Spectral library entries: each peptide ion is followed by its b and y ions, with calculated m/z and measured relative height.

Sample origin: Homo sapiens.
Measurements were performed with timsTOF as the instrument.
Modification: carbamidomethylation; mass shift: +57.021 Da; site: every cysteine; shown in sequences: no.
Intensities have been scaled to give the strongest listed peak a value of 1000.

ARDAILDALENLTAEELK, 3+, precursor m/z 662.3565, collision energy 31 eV
```
#1 470.267(601) [b9++]
#2 518.282(562) [y4+]
#3 589.319(118) [y5+]
#4 591.809(551) [b11++]
#5 640.378(174) [b6+]
#6 690.367(1000) [y6+]
#7 755.405(449) [b7+]
#8 803.451(399) [y7+]
#9 826.442(814) [b8+]
#10 917.494(320) [y8+]
#11 939.526(540) [b9+]
#12 1068.568(247) [b10+]
#13 1182.611(202) [b11+]
```

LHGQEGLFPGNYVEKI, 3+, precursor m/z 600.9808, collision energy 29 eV
```
#1 251.150(319) [b2+]
#2 260.197(137) [y2+]
#3 368.193(144) [b7++]
#4 436.230(378) [b4+]
#5 441.727(348) [b8++]
#6 460.248(418) [y8++]
#7 488.308(404) [y4+]
#8 533.782(544) [y9++]
#9 565.273(270) [b5+]
#10 622.294(474) [b6+]
#11 651.371(333) [y5+]
#12 735.378(1000) [b7+]
#13 765.414(307) [y6+]
#14 822.436(278) [y7+]
#15 882.447(274) [b8+]
#16 919.488(526) [y8+]
#17 1066.557(122) [y9+]
```

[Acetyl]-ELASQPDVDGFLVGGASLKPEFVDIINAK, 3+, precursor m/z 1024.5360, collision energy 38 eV
```
#1 285.145(358) [b2+]
#2 332.193(543) [y3+]
#3 356.182(1000) [b3+]
#4 443.214(335) [b4+]
#5 445.277(468) [y4+]
#6 571.272(630) [b5+]
#7 637.361(191) [y11++]
#8 668.325(341) [b6+]
#9 829.959(347) [y16++]
#10 879.493(572) [y17++]
#11 997.447(613) [b9+]
#12 1012.520(364) [b20++]
#13 1095.594(630) [y21++]
#14 1145.128(561) [y22++]
#15 1145.620(301) [y10+]
#16 1150.576(410) [b22++]
#17 1251.168(509) [y24++]
#18 1358.713(214) [y26++]
#19 1413.690(376) [b13+]
```

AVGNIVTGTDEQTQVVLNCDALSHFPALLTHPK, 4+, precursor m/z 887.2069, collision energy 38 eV
```
#1 228.134(120) [b3+]
#2 244.166(252) [y2+]
#3 342.177(492) [b4+]
#4 381.224(242) [y3+]
#5 438.769(240) [y8++]
#6 455.261(681) [b5+]
#7 482.272(332) [y4+]
#8 512.303(357) [y9++]
#9 554.330(592) [b6+]
#10 580.832(303) [y10++]
#11 595.356(224) [y5+]
#12 624.348(181) [y11++]
#13 655.377(247) [b7+]
#14 680.890(288) [y12++]
#15 708.440(158) [y6+]
#16 712.399(107) [b8+]
#17 716.409(204) [y13++]
#18 773.922(533) [y14++]
#19 779.477(171) [y7+]
#20 813.446(117) [b9+]
#21 853.938(222) [y15++]
#22 876.530(309) [y8+]
#23 910.959(472) [y16++]
#24 928.473(171) [b10+]
#25 967.501(1000) [y17++]
#26 1017.035(388) [y18++]
#27 1023.599(245) [y9+]
#28 1057.516(204) [b11+]
#29 1066.570(367) [y19++]
#30 1130.599(502) [y20++]
#31 1160.657(145) [y10+]
#32 1181.123(209) [y21++]
#33 1185.575(214) [b12+]
#34 1245.152(128) [y22++]
#35 1247.690(128) [y11+]
#36 1286.622(115) [b13+]
#37 1360.774(89) [y12+]
#38 1414.681(204) [b14+]
#39 1496.745(89) [y27++]
```

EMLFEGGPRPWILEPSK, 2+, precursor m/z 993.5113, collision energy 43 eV
```
#1 234.145(731) [y2+]
#2 331.198(1000) [y3+]
#3 460.240(574) [y4+]
#4 650.285(556) [b5+]
#5 861.381(685) [b8+]
#6 969.540(444) [y8+]
#7 1017.482(574) [b9+]
#8 1114.535(537) [b10+]
#9 1336.737(796) [y12+]
```

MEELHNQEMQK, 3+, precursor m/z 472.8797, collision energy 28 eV
```
#1 406.212(767) [y3+]
#2 457.711(213) [y7++]
#3 503.217(625) [b4+]
#4 506.214(508) [b8++]
#5 514.253(467) [y8++]
#6 535.254(244) [y4+]
#7 571.734(284) [b9++]
#8 578.774(502) [y9++]
#9 640.276(274) [b5+]
#10 643.296(1000) [y10++]
#11 663.313(305) [y5+]
#12 754.319(284) [b6+]
#13 777.356(853) [y6+]
#14 882.377(289) [b7+]
#15 914.415(178) [y7+]
#16 1011.420(320) [b8+]
#17 1027.499(563) [y8+]
```

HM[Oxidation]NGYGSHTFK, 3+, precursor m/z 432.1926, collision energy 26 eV
```
#1 228.587(204) [b4++]
#2 294.181(86) [y2+]
#3 310.164(365) [y5++]
#4 395.229(488) [y3+]
#5 399.145(381) [b3+]
#6 420.206(290) [y7++]
#7 448.717(351) [y8++]
#8 450.674(324) [b8++]
#9 456.166(1000) [b4+]
#10 532.288(324) [y4+]
#11 619.229(96) [b5+]
#12 619.320(145) [y5+]
#13 676.251(150) [b6+]
#14 676.341(314) [y6+]
#15 763.283(145) [b7+]
#16 839.405(209) [y7+]
#17 896.426(150) [y8+]
#18 1010.469(78) [y9+]
```

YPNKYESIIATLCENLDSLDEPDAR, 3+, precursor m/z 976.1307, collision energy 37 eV
```
#1 458.236(669) [y4+]
#2 503.261(397) [b4+]
#3 587.278(636) [y5+]
#4 590.306(569) [b10++]
#5 622.791(768) [y11++]
#6 640.830(821) [b11++]
#7 687.313(371) [y12++]
#8 702.305(219) [y6+]
#9 767.328(735) [y13++]
#10 777.387(649) [b13++]
#11 795.367(569) [b6+]
#12 815.389(1000) [y7+]
#13 823.870(523) [y14++]
#14 874.394(927) [y15++]
#15 898.930(569) [b15++]
#16 902.421(643) [y8+]
#17 909.912(722) [y16++]
#18 955.472(708) [b16++]
#19 995.483(265) [b8+]
#20 1012.985(623) [b17++]
#21 1017.448(583) [y9+]
#22 1056.501(649) [b18++]
#23 1108.567(265) [b9+]
#24 1113.043(954) [b19++]
#25 1130.532(623) [y10+]
#26 1170.557(517) [b20++]
#27 1179.604(510) [b10+]
#28 1212.565(371) [y21++]
#29 1235.078(371) [b21++]
#30 1244.575(377) [y11+]
#31 1276.613(285) [y22++]
#32 1280.652(775) [b11+]
#33 1341.118(708) [b23++]
#34 1373.618(278) [y12+]
#35 1533.649(232) [y13+]
```

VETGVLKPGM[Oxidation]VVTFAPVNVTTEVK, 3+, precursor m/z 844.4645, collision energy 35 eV
```
#1 229.118(74) [b2+]
#2 246.181(92) [y2+]
#3 330.166(161) [b3+]
#4 387.187(165) [b4+]
#5 476.271(61) [y4+]
#6 486.256(284) [b5+]
#7 493.779(564) [y9++]
#8 514.776(118) [b10++]
#9 529.298(84) [y10++]
#10 564.310(207) [b11++]
#11 577.319(125) [y5+]
#12 599.340(141) [b6+]
#13 602.832(258) [y11++]
#14 613.844(127) [b12++]
#15 653.356(154) [y12++]
#16 664.368(589) [b13++]
#17 676.388(56) [y6+]
#18 702.890(271) [y13++]
#19 727.435(293) [b7+]
#20 737.902(75) [b14++]
#21 773.421(510) [b15++]
#22 790.430(110) [y7+]
#23 821.947(79) [b16++]
#24 824.488(47) [b8+]
#25 871.482(123) [b17++]
#26 881.509(79) [b9+]
#27 889.499(105) [y8+]
#28 902.979(118) [y17++]
#29 928.503(57) [b18++]
#30 967.027(97) [y18++]
#31 978.037(41) [b19++]
#32 986.552(1000) [y9+]
#33 1023.569(147) [y19++]
#34 1028.545(96) [b10+]
#35 1028.561(58) [b20++]
#36 1057.589(349) [y10+]
#37 1073.103(67) [y20++]
#38 1101.614(118) [y21++]
#39 1127.613(123) [b11+]
#40 1152.138(176) [y22++]
#41 1193.140(79) [b23++]
#42 1204.657(133) [y11+]
#43 1216.659(98) [y23++]
#44 1226.681(122) [b12+]
#45 1305.705(208) [y12+]
#46 1327.729(70) [b13+]
#47 1404.773(52) [y13+]
#48 1474.797(48) [b14+]
#49 1545.834(37) [b15+]
```

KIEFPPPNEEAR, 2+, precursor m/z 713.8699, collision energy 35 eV
```
#1 371.229(1000) [b3+]
#2 504.241(392) [y4+]
#3 518.297(889) [b4+]
#4 615.350(739) [b5+]
#5 712.403(458) [b6+]
#6 715.337(549) [y6+]
#7 812.390(451) [y7+]
#8 909.442(843) [y8+]
#9 1056.511(216) [y9+]
#10 1185.553(196) [y10+]
#11 1298.638(170) [y11+]
```

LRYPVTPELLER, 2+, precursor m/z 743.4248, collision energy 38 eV
```
#1 304.162(994) [y2+]
#2 433.256(1000) [b3+]
#3 530.330(475) [y4+]
#4 629.377(220) [b5+]
#5 730.425(209) [b6+]
#6 756.425(237) [y6+]
#7 857.473(175) [y7+]
#8 956.520(215) [b8+]
#9 956.541(226) [y8+]
#10 1053.594(282) [y9+]
#11 1069.604(215) [b9+]
#12 1216.657(260) [y10+]
#13 1311.731(249) [b11+]
```

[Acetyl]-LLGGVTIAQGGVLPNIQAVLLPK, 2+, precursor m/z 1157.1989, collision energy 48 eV
```
#1 244.166(148) [y2+]
#2 269.186(115) [b2+]
#3 326.207(92) [b3+]
#4 357.250(392) [y3+]
#5 383.229(167) [b4+]
#6 470.334(103) [y4+]
#7 482.297(549) [b5+]
#8 569.402(406) [y5+]
#9 583.345(467) [b6+]
#10 640.439(183) [y6+]
#11 696.429(605) [b7+]
#12 767.466(600) [b8+]
#13 768.498(194) [y7+]
#14 881.582(60) [y8+]
#15 895.525(460) [b9+]
#16 952.546(203) [b10+]
#17 995.625(71) [y9+]
#18 1009.568(214) [b11+]
#19 1092.678(1000) [y10+]
#20 1108.636(467) [b12+]
#21 1205.762(182) [y11+]
#22 1221.720(282) [b13+]
#23 1304.830(115) [y12+]
#24 1361.851(118) [y13+]
#25 1418.873(171) [y14+]
#26 1432.816(70) [b15+]
#27 1545.900(40) [b16+]
#28 1546.932(100) [y15+]
#29 1617.969(75) [y16+]
#30 1673.958(95) [b17+]
```